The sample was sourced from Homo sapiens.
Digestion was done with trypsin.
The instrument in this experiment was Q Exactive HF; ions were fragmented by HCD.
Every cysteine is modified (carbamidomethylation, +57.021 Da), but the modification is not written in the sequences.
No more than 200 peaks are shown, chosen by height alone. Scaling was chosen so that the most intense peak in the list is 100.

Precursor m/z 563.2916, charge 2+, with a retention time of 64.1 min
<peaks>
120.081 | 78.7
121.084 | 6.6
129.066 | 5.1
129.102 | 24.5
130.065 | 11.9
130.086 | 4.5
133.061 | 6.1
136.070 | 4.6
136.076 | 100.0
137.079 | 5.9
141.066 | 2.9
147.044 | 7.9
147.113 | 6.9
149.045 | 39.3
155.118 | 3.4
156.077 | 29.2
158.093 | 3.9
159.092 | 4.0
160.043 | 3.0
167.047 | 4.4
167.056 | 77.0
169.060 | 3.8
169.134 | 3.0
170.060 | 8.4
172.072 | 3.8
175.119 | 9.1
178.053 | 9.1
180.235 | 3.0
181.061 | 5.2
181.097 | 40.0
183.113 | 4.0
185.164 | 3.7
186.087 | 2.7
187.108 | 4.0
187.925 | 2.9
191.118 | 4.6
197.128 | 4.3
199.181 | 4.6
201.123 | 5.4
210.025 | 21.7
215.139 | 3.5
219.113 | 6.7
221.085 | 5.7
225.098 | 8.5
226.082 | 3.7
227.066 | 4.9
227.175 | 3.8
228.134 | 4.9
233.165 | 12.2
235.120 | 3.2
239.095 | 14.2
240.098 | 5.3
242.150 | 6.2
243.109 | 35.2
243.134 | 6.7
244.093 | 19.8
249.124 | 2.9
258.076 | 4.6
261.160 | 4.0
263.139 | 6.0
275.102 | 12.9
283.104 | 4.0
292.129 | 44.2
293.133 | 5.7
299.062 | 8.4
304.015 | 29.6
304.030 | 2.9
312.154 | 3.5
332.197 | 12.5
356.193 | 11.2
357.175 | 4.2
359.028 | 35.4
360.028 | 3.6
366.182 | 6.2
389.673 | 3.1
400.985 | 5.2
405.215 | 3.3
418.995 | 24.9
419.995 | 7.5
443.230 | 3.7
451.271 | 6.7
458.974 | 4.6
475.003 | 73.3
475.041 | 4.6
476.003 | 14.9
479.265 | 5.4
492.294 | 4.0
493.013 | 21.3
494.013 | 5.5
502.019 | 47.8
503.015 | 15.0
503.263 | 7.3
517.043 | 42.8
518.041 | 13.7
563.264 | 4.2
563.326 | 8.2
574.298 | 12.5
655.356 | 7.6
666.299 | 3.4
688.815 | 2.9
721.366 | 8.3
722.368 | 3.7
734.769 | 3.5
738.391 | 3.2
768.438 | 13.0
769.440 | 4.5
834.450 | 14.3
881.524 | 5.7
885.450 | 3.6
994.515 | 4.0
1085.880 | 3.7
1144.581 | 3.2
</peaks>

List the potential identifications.
- YQLFAFISH	99%

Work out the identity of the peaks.
120.081 (imm. F); 121.084 (imm. F isotope); 136.076 (imm. Y); 137.079 (imm. Y isotope); 156.077 (y1); 225.098 (y2-H2O); 243.109 (y2); 275.102 (b2-NH3); 292.129 (b2); 293.133 (b2 isotope); 332.197 (int LFA); 356.193 (y3); 366.182 (int FAF); 405.215 (b3); 479.265 (int LFAF); 503.263 (y4); 574.298 (y5); 721.366 (y6); 722.368 (y6 isotope); 834.450 (y7)

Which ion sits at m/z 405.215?
m/z 405.215, ion b3, the first 3 residues (YQL), charge 1+.

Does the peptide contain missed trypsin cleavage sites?
No, none.

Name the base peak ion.
m/z 136.076 is identified as imm. Y, representing the immonium ion of tyrosine.